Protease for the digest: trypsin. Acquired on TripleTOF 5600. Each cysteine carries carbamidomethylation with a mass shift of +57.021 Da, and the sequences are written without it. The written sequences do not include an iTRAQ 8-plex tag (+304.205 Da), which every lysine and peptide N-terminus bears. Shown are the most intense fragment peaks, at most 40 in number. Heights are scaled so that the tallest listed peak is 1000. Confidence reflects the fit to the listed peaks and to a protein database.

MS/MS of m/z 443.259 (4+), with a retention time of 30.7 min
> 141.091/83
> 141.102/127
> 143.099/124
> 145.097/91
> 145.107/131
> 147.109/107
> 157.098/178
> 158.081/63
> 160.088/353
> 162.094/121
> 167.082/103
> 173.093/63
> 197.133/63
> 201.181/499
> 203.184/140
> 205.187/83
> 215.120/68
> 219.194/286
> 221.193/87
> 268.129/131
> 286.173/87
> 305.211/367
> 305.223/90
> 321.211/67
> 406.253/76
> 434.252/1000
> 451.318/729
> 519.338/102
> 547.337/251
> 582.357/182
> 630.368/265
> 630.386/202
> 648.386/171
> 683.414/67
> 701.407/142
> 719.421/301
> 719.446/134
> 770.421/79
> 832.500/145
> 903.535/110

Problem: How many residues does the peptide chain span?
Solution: It has 11 residues.

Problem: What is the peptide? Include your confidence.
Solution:
- EITALAPSTMK (almost certain)

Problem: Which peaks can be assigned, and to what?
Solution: int. TA-CO at 145.097 | int. TA at 173.093 | int. ITA at 286.173 | intact tag at 305.211 | a(1) at 406.253 | b(1) at 434.252 | y(1) at 451.318 | a(2) at 519.338 | b(2) at 547.337 | y(2) at 582.357 | b(3)-H2O at 630.368 | b(3) at 648.386 | y(3) at 683.414 | b(4)-H2O at 701.407 | b(4) at 719.421 | b(5) at 832.500 | b(6) at 903.535

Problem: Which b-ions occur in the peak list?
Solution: b1, b2, b3, b4, b5 and b6.

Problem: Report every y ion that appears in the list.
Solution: y1, y2 and y3.

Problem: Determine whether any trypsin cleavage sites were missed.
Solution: No missed sites.

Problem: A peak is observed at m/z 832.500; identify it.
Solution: Identity of m/z 832.500: b(5) - the first 5 residues (EITAL), charge 1+.